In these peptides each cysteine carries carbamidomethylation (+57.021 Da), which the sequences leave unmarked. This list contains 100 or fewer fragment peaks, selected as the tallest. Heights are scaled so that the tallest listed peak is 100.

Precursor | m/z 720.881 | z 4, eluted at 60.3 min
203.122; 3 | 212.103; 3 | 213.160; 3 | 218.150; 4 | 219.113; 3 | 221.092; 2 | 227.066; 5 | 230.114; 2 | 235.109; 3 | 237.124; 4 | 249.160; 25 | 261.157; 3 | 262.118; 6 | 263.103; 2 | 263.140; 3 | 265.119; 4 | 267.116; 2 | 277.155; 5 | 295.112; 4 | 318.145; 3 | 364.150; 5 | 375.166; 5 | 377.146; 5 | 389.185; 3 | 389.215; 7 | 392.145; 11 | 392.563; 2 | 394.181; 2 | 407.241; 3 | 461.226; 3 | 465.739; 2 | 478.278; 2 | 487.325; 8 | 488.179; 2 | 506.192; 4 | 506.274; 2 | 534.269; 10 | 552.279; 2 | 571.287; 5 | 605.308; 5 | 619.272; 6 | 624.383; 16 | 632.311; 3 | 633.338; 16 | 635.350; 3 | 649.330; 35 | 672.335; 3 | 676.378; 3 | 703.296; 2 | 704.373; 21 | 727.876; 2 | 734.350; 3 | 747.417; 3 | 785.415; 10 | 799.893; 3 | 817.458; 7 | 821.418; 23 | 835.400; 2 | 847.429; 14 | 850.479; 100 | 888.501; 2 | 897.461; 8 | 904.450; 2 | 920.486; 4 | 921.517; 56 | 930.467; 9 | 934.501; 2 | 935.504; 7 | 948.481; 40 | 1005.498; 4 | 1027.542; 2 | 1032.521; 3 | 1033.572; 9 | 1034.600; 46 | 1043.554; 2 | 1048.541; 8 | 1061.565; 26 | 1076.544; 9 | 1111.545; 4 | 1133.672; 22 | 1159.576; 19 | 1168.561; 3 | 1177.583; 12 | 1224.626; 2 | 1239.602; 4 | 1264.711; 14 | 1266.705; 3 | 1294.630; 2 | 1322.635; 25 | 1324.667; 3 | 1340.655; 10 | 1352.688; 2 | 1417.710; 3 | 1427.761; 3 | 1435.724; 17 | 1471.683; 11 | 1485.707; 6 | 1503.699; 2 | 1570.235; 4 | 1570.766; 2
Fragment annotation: 850.479: y8, 921.517: y9, 1034.600: y10, 948.481: b8, 1061.565: b9, 249.160: a2, 1133.672: y11, 1435.724: b13-H2O, 633.338: int. PEHGLV, 624.383: y6, 1264.711: y12, 847.429: b7, 534.269: int. PEHGL, 930.467: b8-H2O, 1033.572: a9, 487.325: y5, 277.155: b2, 218.150: y2, 265.119: int. YT, 237.124: int. YT-CO, 295.112: int. YM, 920.486: a8, 213.160: int. VL, 212.103: int. GAT-H2O, 799.893: b14-H2O(2+), 407.241: int. HGLV, 635.350: b5, 1427.761: y13, 394.181: int. YMV, 230.114: int. GAT, 465.739: b8-H2O(2+), 221.092: int. YG, 267.116: int. YM-CO, 1224.626: b10, 1043.554: b9-H2O, 1352.688: b12
Best candidate: IYTTRPDTLYGATYMVLAPEHGLVAK (0.99)
Mods: none | Chemical formula: C132H206N32O38S | Theoretical neutral mass: 2879.4892 Da | Bond coverage: 16 of 25 | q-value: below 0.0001

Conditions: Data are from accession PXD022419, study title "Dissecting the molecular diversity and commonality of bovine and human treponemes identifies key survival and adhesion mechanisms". The sample: organism: Treponema phagedenis; material: cell pellet. Protease used: trypsin. These spectra were measured on Q Exactive.